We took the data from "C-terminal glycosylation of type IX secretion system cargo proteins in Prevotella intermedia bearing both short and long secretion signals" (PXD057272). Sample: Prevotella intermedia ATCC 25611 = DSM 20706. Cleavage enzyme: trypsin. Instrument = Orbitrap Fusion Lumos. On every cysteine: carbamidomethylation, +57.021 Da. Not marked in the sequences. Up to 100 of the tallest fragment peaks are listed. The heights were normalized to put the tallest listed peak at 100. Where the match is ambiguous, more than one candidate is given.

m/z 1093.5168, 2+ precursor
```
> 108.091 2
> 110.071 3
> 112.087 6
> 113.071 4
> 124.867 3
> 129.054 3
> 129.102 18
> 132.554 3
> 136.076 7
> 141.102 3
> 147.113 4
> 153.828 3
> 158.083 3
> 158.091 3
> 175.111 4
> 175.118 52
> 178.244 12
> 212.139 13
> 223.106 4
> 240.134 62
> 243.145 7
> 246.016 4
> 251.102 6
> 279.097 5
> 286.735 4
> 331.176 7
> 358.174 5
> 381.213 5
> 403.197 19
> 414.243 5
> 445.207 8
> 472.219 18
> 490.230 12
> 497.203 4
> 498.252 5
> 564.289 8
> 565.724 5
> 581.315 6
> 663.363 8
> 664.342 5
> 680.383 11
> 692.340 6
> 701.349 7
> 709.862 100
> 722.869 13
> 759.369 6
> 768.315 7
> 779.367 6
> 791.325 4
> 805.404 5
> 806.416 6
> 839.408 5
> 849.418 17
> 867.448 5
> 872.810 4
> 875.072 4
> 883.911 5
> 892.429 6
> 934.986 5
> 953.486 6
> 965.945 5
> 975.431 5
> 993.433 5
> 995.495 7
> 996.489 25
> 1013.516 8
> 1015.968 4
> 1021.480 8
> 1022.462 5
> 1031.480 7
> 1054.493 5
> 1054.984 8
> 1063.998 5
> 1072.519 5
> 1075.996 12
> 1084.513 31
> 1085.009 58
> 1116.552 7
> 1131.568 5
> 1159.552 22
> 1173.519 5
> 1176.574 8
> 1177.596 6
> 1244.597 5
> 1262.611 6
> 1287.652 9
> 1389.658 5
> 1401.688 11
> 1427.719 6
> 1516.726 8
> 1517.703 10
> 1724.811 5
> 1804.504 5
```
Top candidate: [Delta:H(2)C(2)]-VNYSYDNKYFGEVSYRR - 0.85 / none of these - 0.15
Mods: an acetaldehyde adduct on the N-terminus; Error: -1.7 ppm; Bond coverage: 9 of 16; Residues whose order the peaks leave open: V1-N2, Y5-D6, N7-K8, F10-E12, S14-R16
Peak identities: {"175.118": "y(1) +R", "581.315": "y(4) +SYR", "680.383": "y(5) +V", "1013.516": "y(8) +FGE", "1176.574": "y(9) +Y", "709.862": "y(11)^2 +NK", "892.429": "y(14)^2 +SYD", "240.134": "b(2) +[Delta:H(2)C(2)]-VN", "403.197": "b(3) +Y", "490.230": "b(4) +S", "768.315": "b(6) +YD", "1173.519": "b(9) +NKY", "158.091": "y(1)-NH3", "564.289": "y(4)-NH3", "663.363": "y(5)-NH3", "849.418": "y(7)-NH3", "996.489": "y(8)-NH3", "498.252": "y(8)-H2O^2", "1159.552": "y(9)-NH3", "1287.652": "y(10)-NH3", "1401.688": "y(11)-NH3", "701.349": "y(11)-NH3^2", "1516.726": "y(12)-NH3", "883.911": "y(14)-NH3^2", "1022.462": "y(16)-NH3^2", "223.106": "b(2)-NH3", "472.219": "b(4)-H2O", "993.433": "b(8)-NH3", "212.139": "a(2)", "1084.513": "p-H2O^2", "1085.009": "p-NH3^2", "243.145": "int NK", "251.102": "int YS", "279.097": "int YD", "358.174": "int DNK", "497.203": "int YFGE", "112.087": "immonium R-NH3", "136.076": "immonium Y"}